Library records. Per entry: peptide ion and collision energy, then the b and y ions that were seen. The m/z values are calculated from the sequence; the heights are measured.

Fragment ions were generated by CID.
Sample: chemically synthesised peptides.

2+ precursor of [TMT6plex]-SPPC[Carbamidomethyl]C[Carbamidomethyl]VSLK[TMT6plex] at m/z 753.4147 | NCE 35
#1 317.20,"0.09" [b1]
#2 376.28,"0.09" [y1]
#3 489.36,"0.06" [y2]
#4 546.79,"0.08" [y7++]
#5 576.39,"0.15" [y3]
#6 595.32,"1.00" [y8++]
#7 671.34,"0.02" [b4]
#8 675.46,"0.06" [y4]
#9 831.37,"0.02" [b5]
#10 835.49,"0.05" [y5]
#11 930.44,"0.03" [b6]
#12 995.52,"0.03" [y6]
#13 1017.47,"0.04" [b7]
#14 1092.57,"0.07" [y7]
#15 1130.55,"0.04" [b8]
#16 1189.63,"0.27" [y8]

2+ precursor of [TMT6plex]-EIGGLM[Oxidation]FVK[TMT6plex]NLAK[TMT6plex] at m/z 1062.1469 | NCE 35
#1 359.21,"0.32" [b1]
#2 376.28,"0.86" [y1]
#3 447.31,"0.23" [y2]
#4 472.30,"0.29" [b2]
#5 529.32,"0.14" [b3]
#6 560.40,"0.15" [y3]
#7 565.89,"0.03" [y6++]
#8 586.34,"0.25" [b4]
#9 639.42,"0.04" [y7++]
#10 674.44,"0.41" [y4]
#11 699.42,"0.37" [b5]
#12 712.94,"0.09" [y8++]
#13 725.43,"0.05" [b9++]
#14 769.48,"0.09" [y9++]
#15 782.45,"0.27" [b10++]
#16 797.99,"0.06" [y10++]
#17 826.50,"0.23" [y11++]
#18 838.99,"0.22" [b11++]
#19 846.46,"0.18" [b6]
#20 874.51,"0.49" [b12++]
#21 883.04,"0.73" [y12++]
#22 993.53,"0.31" [b7]
#23 1031.70,"1.00" [y5]
#24 1092.60,"0.23" [b8]
#25 1130.77,"0.32" [y6]
#26 1277.83,"0.35" [y7]
#27 1424.87,"0.24" [y8]
#28 1449.85,"0.30" [b9]
#29 1537.95,"0.05" [y9]
#30 1563.90,"0.08" [b10]
#31 1594.98,"0.10" [y10]
#32 1652.00,"0.25" [y11]
#33 1676.98,"0.20" [b11]
#34 1748.02,"0.42" [b12]
#35 1765.08,"0.21" [y12]

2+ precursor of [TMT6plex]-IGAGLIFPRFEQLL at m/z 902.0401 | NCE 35
#1 343.25,"0.23" [b1]
#2 373.24,"0.01" [y3]
#3 400.28,"0.17" [b2]
#4 471.31,"0.18" [b3]
#5 502.29,"0.03" [y4]
#6 525.29,"0.01" [y8++]
#7 528.33,"0.34" [b4]
#8 577.87,"0.16" [b9++]
#9 638.38,"0.04" [y10++]
#10 641.42,"0.78" [b5]
#11 649.36,"0.09" [y5]
#12 651.40,"0.09" [b10++]
#13 666.89,"0.04" [y11++]
#14 702.41,"0.06" [y12++]
#15 715.92,"0.69" [b11++]
#16 730.92,"0.10" [y13++]
#17 754.50,"1.00" [b6]
#18 779.95,"0.13" [b12++]
#19 805.46,"0.17" [y6]
#20 836.49,"0.25" [b13++]
#21 901.57,"0.06" [b7]
#22 998.62,"0.06" [b8]
#23 1049.58,"0.44" [y8]
#24 1154.72,"0.06" [b9]
#25 1162.66,"0.30" [y9]
#26 1275.75,"0.12" [y10]
#27 1301.79,"0.03" [b10]
#28 1332.77,"0.27" [y11]
#29 1403.80,"0.10" [y12]
#30 1430.84,"0.04" [b11]
#31 1460.83,"0.55" [y13]
#32 1558.89,"0.01" [b12]

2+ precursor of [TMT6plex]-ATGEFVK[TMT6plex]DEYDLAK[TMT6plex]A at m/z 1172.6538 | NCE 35
#1 402.26,"0.03" [b2]
#2 447.31,"0.09" [y2]
#3 459.28,"0.03" [b3]
#4 518.35,"0.06" [y3]
#5 588.32,"0.14" [b4]
#6 596.36,"0.02" [b7++]
#7 631.43,"0.53" [y4]
#8 653.87,"0.11" [b8++]
#9 718.40,"0.03" [b9++]
#10 735.39,"0.12" [b5]
#11 746.46,"0.08" [y5]
#12 755.93,"0.02" [y9++]
#13 799.93,"0.07" [b10++]
#14 805.46,"0.03" [y10++]
#15 834.46,"0.13" [b6]
#16 857.44,"0.23" [b11++]
#17 879.00,"0.16" [y11++]
#18 909.52,"0.13" [y6]
#19 913.98,"0.11" [b12++]
#20 943.52,"0.03" [y12++]
#21 949.50,"0.16" [b13++]
#22 972.03,"0.06" [y13++]
#23 1022.55,"0.22" [y14++]
#24 1038.57,"0.44" [y7]
#25 1128.13,"1.00" [b14++]
#26 1153.59,"0.11" [y8]
#27 1191.71,"0.12" [b7]
#28 1306.74,"0.65" [b8]
#29 1435.78,"0.11" [b9]
#30 1510.85,"0.13" [y9]
#31 1598.85,"0.07" [b10]
#32 1609.92,"0.05" [y10]
#33 1713.87,"0.52" [b11]
#34 1756.99,"0.06" [y11]
#35 1826.96,"0.09" [b12]
#36 1886.03,"0.01" [y12]
#37 1897.99,"0.12" [b13]
#38 1943.05,"0.04" [y13]

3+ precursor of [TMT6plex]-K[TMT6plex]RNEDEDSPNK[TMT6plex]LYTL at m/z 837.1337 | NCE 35
#1 372.27,"0.01" [b2++]
#2 429.29,"0.02" [b3++]
#3 493.81,"0.05" [b4++]
#4 551.32,"0.39" [b5++]
#5 587.43,"0.01" [b1]
#6 615.85,"0.07" [b6++]
#7 673.36,"1.00" [b7++]
#8 716.88,"0.04" [b8++]
#9 765.40,"0.02" [b9++]
#10 822.42,"0.03" [b10++]
#11 866.55,"0.01" [y5]
#12 961.99,"0.01" [y14++]
#13 980.60,"0.02" [y6]
#14 1001.05,"0.01" [b11++]
#15 1057.59,"0.01" [b12++]
#16 1077.65,"0.05" [y7]
#17 1101.64,"0.02" [b5]
#18 1164.68,"0.33" [y8]
#19 1189.65,"0.02" [b14++]
#20 1279.71,"0.02" [y9]
#21 1345.71,"0.03" [b7]
#22 1408.75,"0.06" [y10]

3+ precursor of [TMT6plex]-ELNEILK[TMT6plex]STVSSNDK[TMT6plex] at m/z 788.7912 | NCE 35
#1 359.21,"0.09" [b1]
#2 376.28,"0.65" [y1]
#3 472.30,"0.10" [b2]
#4 490.27,"0.09" [y7++]
#5 491.30,"0.06" [y2]
#6 533.78,"0.01" [y8++]
#7 586.34,"0.09" [b3]
#8 605.35,"0.10" [y3]
#9 649.91,"0.38" [b7++]
#10 692.38,"0.13" [y4]
#11 693.42,"0.24" [b8++]
#12 712.41,"0.22" [y9++]
#13 715.38,"0.22" [b4]
#14 743.95,"0.44" [b9++]
#15 768.95,"0.53" [y10++]
#16 779.41,"0.42" [y5]
#17 793.48,"0.03" [b10++]
#18 825.50,"0.19" [y11++]
#19 828.47,"0.16" [b5]
#20 837.00,"0.21" [b11++]
#21 878.48,"0.13" [y6]
#22 880.51,"0.10" [b12++]
#23 890.02,"0.13" [y12++]
#24 937.54,"0.08" [b13++]
#25 941.55,"0.12" [b6]
#26 947.04,"0.20" [y13++]
#27 979.53,"0.10" [y7]
#28 995.05,"1.00" [b14++]
#29 1003.58,"0.25" [y14++]
#30 1066.56,"0.19" [y8]
#31 1298.81,"0.02" [b7]
#32 1385.84,"0.01" [b8]
#33 1423.82,"0.07" [y9]
#34 1649.98,"0.01" [y11]

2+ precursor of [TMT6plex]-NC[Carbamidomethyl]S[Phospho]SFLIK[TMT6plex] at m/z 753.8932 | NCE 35
#1 344.21,"0.15" [b1]
#2 375.26,"0.08" [y4++]
#3 376.28,"1.00" [y1]
#4 489.36,"0.50" [y2]
#5 504.24,"0.16" [b2]
#6 582.29,"0.02" [y7++]
#7 602.44,"0.33" [y3]
#8 671.24,"0.04" [b3]
#9 836.54,"0.89" [y5]
#10 905.34,"0.24" [b5]
#11 1003.54,"0.08" [y6]
#12 1018.43,"0.26" [b6]
#13 1131.51,"0.57" [b7]
#14 1163.57,"0.04" [y7]

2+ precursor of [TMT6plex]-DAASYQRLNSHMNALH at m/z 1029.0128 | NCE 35
#1 345.20,"0.05" [b1]
#2 454.24,"0.03" [y4]
#3 487.27,"0.03" [b3]
#4 518.75,"0.07" [y9++]
#5 567.81,"0.02" [b8++]
#6 574.30,"0.02" [b4]
#7 585.28,"0.04" [y5]
#8 722.34,"0.08" [y6]
#9 737.37,"0.09" [b5]
#10 742.36,"0.01" [y12++]
#11 802.40,"0.04" [b12++]
#12 809.37,"0.04" [y7]
#13 856.92,"0.38" [y15++]
#14 859.42,"0.31" [b13++]
#15 865.43,"0.03" [b6]
#16 894.94,"0.77" [b14++]
#17 923.42,"0.04" [y8]
#18 951.48,"1.00" [b15++]
#19 1134.61,"0.05" [b8]
#20 1192.60,"0.02" [y10]
#21 1248.65,"0.05" [b9]
#22 1320.66,"0.01" [y11]
#23 1335.69,"0.02" [b10]
#24 1472.74,"0.04" [b11]
#25 1603.78,"0.03" [b12]
#26 1712.83,"0.04" [y15]
#27 1788.86,"0.01" [b14]
#28 1901.95,"0.06" [b15]

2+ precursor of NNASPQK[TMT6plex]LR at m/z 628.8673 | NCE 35
#1 229.09,"0.23" [b2]
#2 288.20,"0.04" [y2]
#3 300.13,"0.25" [b3]
#4 387.16,"0.11" [b4]
#5 435.79,"0.39" [y5++]
#6 479.31,"0.34" [y6++]
#7 484.22,"0.03" [b5]
#8 485.27,"0.03" [b7++]
#9 514.82,"0.59" [y7++]
#10 541.81,"0.10" [b8++]
#11 571.85,"0.64" [y8++]
#12 612.27,"0.45" [b6]
#13 645.46,"0.16" [y3]
#14 773.52,"0.08" [y4]
#15 870.57,"1.00" [y5]
#16 957.60,"0.48" [y6]
#17 969.53,"0.09" [b7]
#18 1028.64,"0.23" [y7]
#19 1082.62,"0.43" [b8]

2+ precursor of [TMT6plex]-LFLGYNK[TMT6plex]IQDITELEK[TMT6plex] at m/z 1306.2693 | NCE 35
#1 376.28,"0.12" [y1]
#2 490.32,"0.20" [b2]
#3 505.32,"0.16" [y2]
#4 602.83,"0.01" [y8++]
#5 603.41,"0.17" [b3]
#6 618.40,"0.28" [y3]
#7 659.38,"0.01" [y9++]
#8 660.43,"0.14" [b4]
#9 704.44,"0.01" [b8++]
#10 747.45,"0.14" [y4]
#11 768.47,"0.04" [b9++]
#12 823.49,"0.10" [b5]
#13 825.98,"0.27" [b10++]
#14 838.01,"0.04" [y10++]
#15 848.49,"0.25" [y5]
#16 882.53,"0.08" [b11++]
#17 895.03,"0.05" [y11++]
#18 933.05,"0.08" [b12++]
#19 937.53,"0.12" [b6]
#20 961.58,"0.97" [y6]
#21 976.56,"0.09" [y12++]
#22 997.57,"0.21" [b13++]
#23 1005.07,"0.12" [y13++]
#24 1054.11,"0.13" [b14++]
#25 1061.61,"0.16" [y14++]
#26 1076.60,"0.29" [y7]
#27 1118.64,"0.20" [b15++]
#28 1135.15,"0.42" [y15++]
#29 1204.66,"0.29" [y8]
#30 1294.79,"0.11" [b7]
#31 1317.75,"0.11" [y9]
#32 1407.88,"0.31" [b8]
#33 1535.94,"0.23" [b9]
#34 1650.96,"1.00" [b10]
#35 1675.00,"0.11" [y10]
#36 1764.05,"0.15" [b11]
#37 1789.05,"0.11" [y11]
#38 1865.09,"0.07" [b12]
#39 1952.11,"0.06" [y12]
#40 1994.14,"0.16" [b13]

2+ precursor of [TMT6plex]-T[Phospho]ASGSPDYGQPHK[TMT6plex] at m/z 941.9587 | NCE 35
#1 376.28,"0.27" [y1]
#2 411.18,"0.14" [b1]
#3 482.22,"0.02" [b2]
#4 513.33,"0.07" [y2]
#5 537.28,"0.05" [y7++]
#6 569.25,"0.05" [b3]
#7 585.81,"0.06" [y8++]
#8 610.39,"0.51" [y3]
#9 626.27,"0.09" [b4]
#10 629.32,"0.03" [y9++]
#11 657.84,"0.44" [y10++]
#12 701.35,"0.01" [y11++]
#13 713.31,"0.16" [b5]
#14 736.87,"0.09" [y12++]
#15 738.45,"0.06" [y4]
#16 754.32,"0.16" [b12++]
#17 795.47,"0.22" [y5]
#18 810.36,"0.06" [b6]
#19 925.39,"1.00" [b7]
#20 958.53,"0.57" [y6]
#21 1073.56,"0.05" [y7]
#22 1088.45,"0.05" [b8]
#23 1170.61,"0.43" [y8]
#24 1257.64,"0.10" [y9]
#25 1273.53,"0.15" [b10]
#26 1314.66,"0.08" [y10]
#27 1370.58,"0.11" [b11]
#28 1401.70,"0.06" [y11]
#29 1472.73,"0.14" [y12]
#30 1507.64,"0.03" [b12]

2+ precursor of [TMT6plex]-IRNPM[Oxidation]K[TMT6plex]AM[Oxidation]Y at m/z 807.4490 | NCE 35
#1 343.25,"0.07" [b1]
#2 499.36,"0.25" [b2]
#3 607.88,"0.43" [b6++]
#4 613.40,"0.54" [b3]
#5 636.33,"0.07" [y8++]
#6 643.39,"0.86" [b7++]
#7 710.45,"0.04" [b4]
#8 716.91,"1.00" [b8++]
#9 757.41,"0.21" [y4]
#10 857.49,"0.11" [b5]
#11 1001.50,"0.29" [y6]
#12 1115.54,"0.21" [y7]
#13 1271.64,"0.07" [y8]

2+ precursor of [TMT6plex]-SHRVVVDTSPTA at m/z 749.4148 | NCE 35
#1 288.16,"0.15" [y3]
#2 317.20,"0.02" [b1]
#3 375.19,"0.03" [y4]
#4 454.26,"0.20" [b2]
#5 476.24,"0.10" [y5]
#6 511.80,"1.00" [b7++]
#7 522.79,"0.02" [y10++]
#8 562.32,"0.17" [b8++]
#9 591.26,"0.05" [y6]
#10 605.84,"0.35" [b9++]
#11 610.36,"0.08" [b3]
#12 654.37,"0.19" [b10++]
#13 690.33,"0.20" [y7]
#14 704.89,"0.98" [b11++]
#15 709.43,"0.14" [b4]
#16 789.40,"0.01" [y8]
#17 808.50,"0.10" [b5]
#18 907.57,"0.15" [b6]
#19 1022.59,"0.22" [b7]
#20 1044.57,"0.04" [y10]
#21 1123.64,"0.04" [b8]
#22 1181.63,"0.06" [y11]
#23 1210.67,"0.21" [b9]
#24 1307.73,"0.01" [b10]

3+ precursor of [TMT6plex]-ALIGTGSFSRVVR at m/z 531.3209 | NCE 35
#1 175.12,"0.13" [y1]
#2 265.18,"0.01" [y4++]
#3 274.19,"0.03" [y2]
#4 301.21,"0.11" [b1]
#5 308.70,"0.01" [y5++]
#6 373.26,"0.12" [y3]
#7 382.23,"0.02" [y6++]
#8 414.29,"0.32" [b2]
#9 425.75,"0.02" [y7++]
#10 454.26,"0.03" [y8++]
#11 504.78,"0.09" [y9++]
#12 527.38,"0.03" [b3]
#13 584.40,"0.15" [b4]
#14 589.84,"0.13" [y11++]
#15 610.35,"0.26" [b10++]
#16 616.39,"0.02" [y5]
#17 646.38,"0.16" [y12++]
#18 659.89,"0.22" [b11++]
#19 685.44,"0.08" [b5]
#20 709.42,"1.00" [b12++]
#21 742.47,"0.07" [b6]
#22 829.50,"0.07" [b7]